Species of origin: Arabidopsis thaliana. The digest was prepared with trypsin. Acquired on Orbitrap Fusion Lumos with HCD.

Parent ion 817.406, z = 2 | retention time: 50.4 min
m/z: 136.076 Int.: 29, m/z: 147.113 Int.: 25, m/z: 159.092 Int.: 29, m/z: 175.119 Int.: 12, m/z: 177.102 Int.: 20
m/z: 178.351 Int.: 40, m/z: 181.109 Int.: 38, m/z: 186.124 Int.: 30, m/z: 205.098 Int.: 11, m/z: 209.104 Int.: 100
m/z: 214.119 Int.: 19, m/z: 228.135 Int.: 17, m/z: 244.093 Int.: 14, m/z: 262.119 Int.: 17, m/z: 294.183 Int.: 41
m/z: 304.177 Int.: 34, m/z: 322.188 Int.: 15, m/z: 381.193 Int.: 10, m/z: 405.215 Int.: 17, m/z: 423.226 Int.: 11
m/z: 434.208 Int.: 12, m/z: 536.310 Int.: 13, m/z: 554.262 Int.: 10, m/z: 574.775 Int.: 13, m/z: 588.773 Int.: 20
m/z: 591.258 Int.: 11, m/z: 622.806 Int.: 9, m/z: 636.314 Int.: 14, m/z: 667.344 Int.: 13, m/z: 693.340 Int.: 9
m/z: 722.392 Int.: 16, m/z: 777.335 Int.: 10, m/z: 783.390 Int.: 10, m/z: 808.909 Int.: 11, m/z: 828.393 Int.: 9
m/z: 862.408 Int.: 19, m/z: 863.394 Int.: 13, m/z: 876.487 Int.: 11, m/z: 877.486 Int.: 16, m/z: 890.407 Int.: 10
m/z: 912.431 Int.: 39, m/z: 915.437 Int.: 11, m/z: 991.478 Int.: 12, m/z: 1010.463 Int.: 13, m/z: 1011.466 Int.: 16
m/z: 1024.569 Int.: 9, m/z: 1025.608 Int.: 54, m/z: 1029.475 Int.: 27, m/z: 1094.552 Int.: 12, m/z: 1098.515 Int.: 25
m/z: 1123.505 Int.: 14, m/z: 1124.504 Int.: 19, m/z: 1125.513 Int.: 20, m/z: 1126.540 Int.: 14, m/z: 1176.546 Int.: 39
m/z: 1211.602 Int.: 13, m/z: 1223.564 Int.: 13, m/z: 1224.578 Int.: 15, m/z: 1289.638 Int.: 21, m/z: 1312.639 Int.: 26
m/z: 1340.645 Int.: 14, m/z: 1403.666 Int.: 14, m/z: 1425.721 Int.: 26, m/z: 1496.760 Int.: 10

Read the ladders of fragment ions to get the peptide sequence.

Precursor at m/z 817.406 and 2+, hence neutral mass 1632.797 Da.

y series | from C-terminus | start H2O + H+ (19.018):
y1 147.113: +128.095 = K
y2 294.183: +147.070 = F
y3 423.226: +129.043 = E
y4 536.310: +113.084 = L/I
y5 722.392: +186.082 = W
y? 1312.639: +590.247 = an open gap
y? 1425.721: +113.082 = L/I
y? 1496.760: +71.039 = A
MH+ minus the last y ion: 137.04 = H

Take a proton (1.007) as the start and read the b series from the N-terminus:
b2 209.104: +208.097 = tentatively A + H, order unknown
b3 322.188: +113.084 = L/I
b? 636.314: +314.126 = tentatively Q + W, order unknown
b? 783.390: +147.076 = F
b? 912.431: +129.041 = E
b? 1098.515: +186.084 = W
b? 1211.602: +113.087 = L/I
b? 1340.645: +129.043 = E
Difference between MH+ less water and the last b ion: 275.15 = tentatively F + K, or K + M(+15.99), order unknown

Reading, N- to C-terminus: HAL<314.126>FEWLEFK (unresolved stretches are given as masses). L = Leu or Ile.

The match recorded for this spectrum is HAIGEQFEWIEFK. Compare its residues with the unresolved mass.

314.126 = GEQ (calculated 314.123)
Its calculated mass is 1632.794 Da, and the precursor gives 1632.797.

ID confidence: almost certain
Peak labels: 147.113 y1+ | 159.092 W immonium | 181.109 a2+ | 209.104 b2+ | 294.183 y2+ | 304.177 b3-H2O+ | 322.188 b3+ | 405.215 y3-H2O+ | 423.226 y3+ | 536.310 y4+ | 591.258 internal QFEW | 636.314 b6+ | 722.392 y5+ | 783.390 b7+ | 808.909 precursor-NH3++ | 912.431 b8+ | 1098.515 b9+ | 1126.540 y8+ | 1211.602 b10+ | 1312.639 y10+ | 1340.645 b11+ | 1425.721 y11+ | 1496.760 y12+